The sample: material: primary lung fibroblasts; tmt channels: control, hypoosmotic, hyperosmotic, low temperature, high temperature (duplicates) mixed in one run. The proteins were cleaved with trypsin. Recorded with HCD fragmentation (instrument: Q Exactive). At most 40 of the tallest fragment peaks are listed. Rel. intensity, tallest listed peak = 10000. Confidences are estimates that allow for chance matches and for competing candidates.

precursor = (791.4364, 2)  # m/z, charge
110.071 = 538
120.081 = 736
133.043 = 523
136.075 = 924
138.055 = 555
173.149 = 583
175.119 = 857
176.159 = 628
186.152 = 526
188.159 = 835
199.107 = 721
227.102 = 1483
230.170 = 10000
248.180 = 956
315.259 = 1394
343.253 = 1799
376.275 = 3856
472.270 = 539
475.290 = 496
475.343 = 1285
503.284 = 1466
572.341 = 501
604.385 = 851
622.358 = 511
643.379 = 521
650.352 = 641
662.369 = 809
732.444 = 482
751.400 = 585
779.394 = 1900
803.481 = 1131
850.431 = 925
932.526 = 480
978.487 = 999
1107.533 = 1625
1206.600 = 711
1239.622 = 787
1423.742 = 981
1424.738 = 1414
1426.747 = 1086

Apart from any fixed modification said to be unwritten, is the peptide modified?
Yes. On the peptide: a TMT 6/10/11-plex tag on the N-terminus, carbamidomethylation on C2 and a TMT 6/10/11-plex tag on K9.

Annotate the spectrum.
ion	m/z
y1	376.28
y2	475.34
y3	604.39
y4	732.44
y5	803.48
y6	932.53
y8	1239.62
b1	343.25
b2	503.28
b3	650.35
b4	779.39
b5	850.43
b6	978.49
b7	1107.53
b8	1206.60
a1	315.26
a2	475.29
a3	622.36
a4	751.40
imm F	120.08
imm C(cam)	133.04
intact tag	230.17

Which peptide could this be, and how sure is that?
(tmt)-LC(cam)FEAQEVK(tmt)
Assignment confidence: 99%

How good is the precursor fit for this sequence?
Referenced to the computed m/z of 791.4392, the error is -3.5 ppm.